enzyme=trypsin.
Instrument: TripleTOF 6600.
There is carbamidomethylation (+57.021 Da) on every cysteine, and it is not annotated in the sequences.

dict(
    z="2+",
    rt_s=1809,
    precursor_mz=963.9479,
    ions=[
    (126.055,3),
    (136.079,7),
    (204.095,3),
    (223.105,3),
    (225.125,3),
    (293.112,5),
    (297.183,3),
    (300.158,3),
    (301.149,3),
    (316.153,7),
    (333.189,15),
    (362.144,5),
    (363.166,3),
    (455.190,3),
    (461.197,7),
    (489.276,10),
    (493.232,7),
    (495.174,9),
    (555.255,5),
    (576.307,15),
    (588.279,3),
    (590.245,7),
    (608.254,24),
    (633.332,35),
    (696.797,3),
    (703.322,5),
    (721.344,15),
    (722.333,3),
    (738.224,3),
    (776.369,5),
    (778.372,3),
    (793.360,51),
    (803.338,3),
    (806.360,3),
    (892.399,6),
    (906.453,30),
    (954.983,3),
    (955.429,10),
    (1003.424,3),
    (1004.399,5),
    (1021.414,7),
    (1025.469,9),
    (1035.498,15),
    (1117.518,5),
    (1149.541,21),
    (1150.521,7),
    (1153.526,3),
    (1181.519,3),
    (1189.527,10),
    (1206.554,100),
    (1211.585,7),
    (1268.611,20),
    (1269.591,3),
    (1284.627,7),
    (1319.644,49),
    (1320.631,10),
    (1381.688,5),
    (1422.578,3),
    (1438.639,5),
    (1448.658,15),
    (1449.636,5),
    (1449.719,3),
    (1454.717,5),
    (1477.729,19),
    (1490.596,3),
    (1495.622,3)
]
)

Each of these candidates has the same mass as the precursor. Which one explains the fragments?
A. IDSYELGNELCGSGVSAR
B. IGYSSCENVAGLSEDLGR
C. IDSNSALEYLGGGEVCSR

A, peptide IDSYELGNELCGSGVSAR.

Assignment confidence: confident
Peak assignments:
136.079  immonium Y
293.112  internal YE
300.158  internal ELG
301.149  internal GSGV
316.153  b3
333.189  y3
461.197  b4-H2O
489.276  y5
493.232  internal SYEL
495.174  internal DSYE
576.307  y6
590.245  b5-H2O
608.254  b5
633.332  y7
703.322  b6-H2O
721.344  b6
778.372  b7
793.360  y8
806.360  y15++
892.399  b8
906.453  y9
955.429  prec-NH3++
1003.424  b9-H2O
1035.498  y10
1117.518  b10-NH3
1149.541  y11
1189.527  y12-NH3
1206.554  y12
1319.644  y13
1438.639  b13
1448.658  y14
1495.622  b14